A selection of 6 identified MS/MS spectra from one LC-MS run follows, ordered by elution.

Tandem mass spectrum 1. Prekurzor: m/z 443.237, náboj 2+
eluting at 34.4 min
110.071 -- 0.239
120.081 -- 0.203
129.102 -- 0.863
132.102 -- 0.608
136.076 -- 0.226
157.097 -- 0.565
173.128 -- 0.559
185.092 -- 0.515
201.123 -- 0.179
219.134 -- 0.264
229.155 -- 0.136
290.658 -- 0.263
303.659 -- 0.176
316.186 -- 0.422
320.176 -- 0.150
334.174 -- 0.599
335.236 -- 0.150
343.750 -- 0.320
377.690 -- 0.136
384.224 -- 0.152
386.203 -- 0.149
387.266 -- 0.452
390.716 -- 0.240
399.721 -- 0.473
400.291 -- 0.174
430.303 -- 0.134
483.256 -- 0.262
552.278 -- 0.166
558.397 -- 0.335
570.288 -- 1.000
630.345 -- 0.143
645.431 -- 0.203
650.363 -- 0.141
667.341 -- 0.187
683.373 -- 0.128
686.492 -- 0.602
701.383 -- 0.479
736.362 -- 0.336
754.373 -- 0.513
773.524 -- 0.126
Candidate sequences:
1) SPAKGEPSL: 99%
Fragment ions: 132.102 [y1], 157.097 [a2], 185.092 [b2], 201.123 [y2-H2O], 219.134 [y2], 316.186 [y3], 334.174 [b7 2+], 377.690 [b8 2+], 384.224 [b4], 386.203 [internal AKGE], 390.716 [y8-H2O 2+], 399.721 [y8 2+], 483.256 [internal PAKGE], 552.278 [b6-H2O], 570.288 [b6], 630.345 [y6], 667.341 [b7], 683.373 [y7-H2O], 701.383 [y7], 736.362 [b8-H2O], 754.373 [b8]

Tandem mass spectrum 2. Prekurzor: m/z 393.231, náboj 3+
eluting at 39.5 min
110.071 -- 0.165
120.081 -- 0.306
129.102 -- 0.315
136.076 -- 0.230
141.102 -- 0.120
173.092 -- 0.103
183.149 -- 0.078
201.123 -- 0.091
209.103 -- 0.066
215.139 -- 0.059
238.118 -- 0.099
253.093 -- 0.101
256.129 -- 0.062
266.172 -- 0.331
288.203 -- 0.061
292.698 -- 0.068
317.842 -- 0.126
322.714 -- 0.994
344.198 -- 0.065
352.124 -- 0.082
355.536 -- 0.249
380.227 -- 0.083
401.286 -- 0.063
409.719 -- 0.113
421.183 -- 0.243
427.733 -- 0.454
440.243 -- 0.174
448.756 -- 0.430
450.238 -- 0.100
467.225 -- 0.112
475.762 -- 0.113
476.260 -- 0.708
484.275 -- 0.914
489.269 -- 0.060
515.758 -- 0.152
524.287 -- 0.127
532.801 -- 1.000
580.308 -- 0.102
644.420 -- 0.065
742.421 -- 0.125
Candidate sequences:
1) LPAHDSRLRL: 99%
Fragment ions: 110.071 [imm(H)], 183.149 [a2], 209.103 [internal AH], 253.093 [internal HD], 288.203 [y2], 322.714 [y5 2+], 355.536 [y9 3+], 380.227 [y6 2+], 401.286 [y3], 421.183 [internal PAHD], 440.243 [y7-NH3 2+], 448.756 [y7 2+], 475.762 [y8-NH3 2+], 484.275 [y8 2+], 524.287 [y9-NH3 2+], 532.801 [y9 2+], 644.420 [y5], 742.421 [y6-NH3]

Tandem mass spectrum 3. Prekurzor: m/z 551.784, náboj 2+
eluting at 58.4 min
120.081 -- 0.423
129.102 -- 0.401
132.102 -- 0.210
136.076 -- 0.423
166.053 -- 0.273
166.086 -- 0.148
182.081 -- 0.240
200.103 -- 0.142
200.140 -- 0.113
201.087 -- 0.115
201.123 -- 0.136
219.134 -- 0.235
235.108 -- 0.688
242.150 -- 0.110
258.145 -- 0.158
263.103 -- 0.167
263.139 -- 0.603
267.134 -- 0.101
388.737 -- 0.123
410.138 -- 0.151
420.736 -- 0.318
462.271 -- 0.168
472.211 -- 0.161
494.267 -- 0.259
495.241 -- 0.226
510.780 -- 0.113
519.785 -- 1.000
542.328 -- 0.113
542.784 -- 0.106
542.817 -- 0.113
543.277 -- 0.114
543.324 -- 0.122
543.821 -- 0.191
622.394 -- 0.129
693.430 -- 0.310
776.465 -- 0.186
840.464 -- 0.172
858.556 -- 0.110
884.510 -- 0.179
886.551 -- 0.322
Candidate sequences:
1) DFM(ox)AKKFSL: 99%
Fragment ions: 120.081 [imm(F)], 132.102 [y1], 201.123 [y2-H2O], 219.134 [y2], 235.108 [a2], 263.103 [b2], 388.737 [y7-CH4SO 2+], 410.138 [b3], 420.736 [y7 2+], 462.271 [y8-CH4SO 2+], 494.267 [y8 2+], 519.785 [parent-CH4SO 2+], 542.784 [parent-H2O 2+], 622.394 [y5], 693.430 [y6], 776.465 [y7-CH4SO], 840.464 [y7]

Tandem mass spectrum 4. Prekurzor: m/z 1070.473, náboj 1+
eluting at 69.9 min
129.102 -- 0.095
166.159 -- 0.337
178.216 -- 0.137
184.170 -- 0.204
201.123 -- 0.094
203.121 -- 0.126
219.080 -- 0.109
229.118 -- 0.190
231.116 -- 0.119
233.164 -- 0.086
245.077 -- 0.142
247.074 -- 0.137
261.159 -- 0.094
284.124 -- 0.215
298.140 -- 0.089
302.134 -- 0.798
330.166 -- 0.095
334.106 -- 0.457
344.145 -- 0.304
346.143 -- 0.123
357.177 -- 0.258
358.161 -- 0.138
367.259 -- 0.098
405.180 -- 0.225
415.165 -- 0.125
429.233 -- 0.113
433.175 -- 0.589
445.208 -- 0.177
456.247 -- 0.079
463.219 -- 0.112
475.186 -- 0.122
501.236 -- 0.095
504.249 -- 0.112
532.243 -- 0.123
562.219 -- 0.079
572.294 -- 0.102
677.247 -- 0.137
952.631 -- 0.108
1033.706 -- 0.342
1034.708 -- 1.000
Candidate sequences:
1) VSDMVEDLY: 90%
Fragment ions: 302.134 [b3], 334.106 [internal SDM], 344.145 [internal VED], 346.143 [internal DMV], 358.161 [internal EDL], 405.180 [a4], 415.165 [b4-H2O], 433.175 [b4], 475.186 [internal DMVE], 504.249 [a5], 532.243 [b5]

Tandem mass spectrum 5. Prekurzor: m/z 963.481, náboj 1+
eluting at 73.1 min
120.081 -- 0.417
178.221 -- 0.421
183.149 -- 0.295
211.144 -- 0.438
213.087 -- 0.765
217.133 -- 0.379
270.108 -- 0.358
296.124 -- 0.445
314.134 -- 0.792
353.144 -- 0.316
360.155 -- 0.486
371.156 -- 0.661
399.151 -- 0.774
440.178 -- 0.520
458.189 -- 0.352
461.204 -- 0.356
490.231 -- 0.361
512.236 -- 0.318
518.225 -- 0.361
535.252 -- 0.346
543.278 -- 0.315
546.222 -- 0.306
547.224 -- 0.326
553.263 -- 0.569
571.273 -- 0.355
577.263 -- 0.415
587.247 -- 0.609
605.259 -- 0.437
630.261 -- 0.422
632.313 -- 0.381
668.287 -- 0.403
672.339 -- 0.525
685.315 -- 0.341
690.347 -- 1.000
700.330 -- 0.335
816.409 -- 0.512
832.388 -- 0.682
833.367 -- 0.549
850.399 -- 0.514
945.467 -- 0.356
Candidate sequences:
1) FPDTGSLNL: 99%
Fragment ions: 120.081 [imm(F)], 217.133 [a2], 296.124 [internal PDT-H2O], 314.134 [internal PDT], 360.155 [b3], 371.156 [internal PDTG], 458.189 [internal PDTGS], 461.204 [b4], 490.231 [a5], 518.225 [b5], 571.273 [internal PDTGSL], 577.263 [a6], 587.247 [b6-H2O], 605.259 [b6], 700.330 [b7-H2O], 816.409 [y8], 832.388 [b8], 945.467 [parent-H2O]

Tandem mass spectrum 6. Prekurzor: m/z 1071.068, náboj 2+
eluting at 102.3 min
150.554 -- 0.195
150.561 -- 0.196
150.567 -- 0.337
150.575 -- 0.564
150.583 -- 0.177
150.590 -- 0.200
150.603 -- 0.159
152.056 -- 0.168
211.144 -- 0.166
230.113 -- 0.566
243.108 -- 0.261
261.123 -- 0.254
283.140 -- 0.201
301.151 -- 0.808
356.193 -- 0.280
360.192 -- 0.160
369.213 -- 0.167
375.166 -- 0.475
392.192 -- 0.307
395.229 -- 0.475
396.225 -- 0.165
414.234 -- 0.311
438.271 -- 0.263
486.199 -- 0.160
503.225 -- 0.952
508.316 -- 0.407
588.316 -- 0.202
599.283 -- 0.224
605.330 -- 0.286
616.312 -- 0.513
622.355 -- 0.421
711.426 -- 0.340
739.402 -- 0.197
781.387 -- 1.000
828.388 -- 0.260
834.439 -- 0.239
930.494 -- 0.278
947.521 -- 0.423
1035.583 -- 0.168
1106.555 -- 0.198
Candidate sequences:
1) SAAALPSPILNPDIPYNQLF: 90%
Fragment ions: 230.113 [b3], 283.140 [b4-H2O], 301.151 [b4], 356.193 [internal NQL], 369.213 [internal ALPS], 375.166 [internal PYN], 395.229 [internal LPSP], 396.225 [b5-H2O], 414.234 [b5], 438.271 [internal PILN], 503.225 [internal PYNQ], 508.316 [internal PSPIL], 616.312 [internal PYNQL], 622.355 [internal PSPILN], 781.387 [y6], 1035.583 [b11], 1106.555 [y9]

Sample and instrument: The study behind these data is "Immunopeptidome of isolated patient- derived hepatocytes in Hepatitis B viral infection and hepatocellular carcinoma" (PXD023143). Origin (species): Homo sapiens. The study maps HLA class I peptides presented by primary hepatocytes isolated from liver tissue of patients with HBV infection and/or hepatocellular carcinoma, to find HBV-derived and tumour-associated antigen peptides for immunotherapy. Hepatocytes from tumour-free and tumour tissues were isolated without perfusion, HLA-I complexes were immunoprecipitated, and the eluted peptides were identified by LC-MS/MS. Recorded for this sample: extract: HLA-I bound peptides (immunoprecipitation). The peptides went into the measurement without being digested by a protease. Instrument: Orbitrap Fusion Lumos (fragmentation by HCD).